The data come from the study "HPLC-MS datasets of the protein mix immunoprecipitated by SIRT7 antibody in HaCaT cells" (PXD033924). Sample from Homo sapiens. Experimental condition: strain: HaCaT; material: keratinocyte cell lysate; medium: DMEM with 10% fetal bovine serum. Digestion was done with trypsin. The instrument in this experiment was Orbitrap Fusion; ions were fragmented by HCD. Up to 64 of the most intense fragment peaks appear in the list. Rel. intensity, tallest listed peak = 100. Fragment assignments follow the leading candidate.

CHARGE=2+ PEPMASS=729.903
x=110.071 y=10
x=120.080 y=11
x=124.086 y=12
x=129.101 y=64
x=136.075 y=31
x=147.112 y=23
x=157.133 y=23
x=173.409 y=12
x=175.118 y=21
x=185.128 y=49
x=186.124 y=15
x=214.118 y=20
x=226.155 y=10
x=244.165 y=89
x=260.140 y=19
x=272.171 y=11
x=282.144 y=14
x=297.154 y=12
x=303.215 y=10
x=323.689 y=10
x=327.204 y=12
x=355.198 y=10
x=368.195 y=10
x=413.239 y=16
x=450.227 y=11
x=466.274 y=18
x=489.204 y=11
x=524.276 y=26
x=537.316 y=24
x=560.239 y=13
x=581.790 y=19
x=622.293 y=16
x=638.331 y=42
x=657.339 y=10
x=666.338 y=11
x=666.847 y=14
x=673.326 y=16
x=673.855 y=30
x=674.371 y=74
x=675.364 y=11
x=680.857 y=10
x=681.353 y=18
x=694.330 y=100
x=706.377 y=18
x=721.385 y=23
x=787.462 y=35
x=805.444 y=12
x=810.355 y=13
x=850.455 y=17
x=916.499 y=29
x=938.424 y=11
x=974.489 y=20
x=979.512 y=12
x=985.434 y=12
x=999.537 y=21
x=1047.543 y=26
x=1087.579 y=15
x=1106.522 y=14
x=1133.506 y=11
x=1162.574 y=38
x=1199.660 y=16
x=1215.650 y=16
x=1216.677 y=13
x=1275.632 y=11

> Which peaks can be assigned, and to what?
ion	m/z
y1 +K	147.112
y2 +P	244.165
y9	999.537
y11 +SI	1199.660
b2 +KM	260.140
b9	974.489
b10 +L	1087.579
b11 +Q	1215.650
y1-H2O	129.101
y2-H2O	226.155
y3-NH3	355.198
y12-NH3^2	657.339
prec-NH3^2	721.385

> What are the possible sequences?
KMSIQDSLALQPK
How sure: almost certain

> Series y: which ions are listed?
y1, y2, y9 and y11.

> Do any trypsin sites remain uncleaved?
n = 1; after K1.

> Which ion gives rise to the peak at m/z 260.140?
The annotation at m/z 260.140 is b2, which stands for the first 2 residues (KM), charge 1+.

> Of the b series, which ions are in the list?
b2, b9, b10 and b11.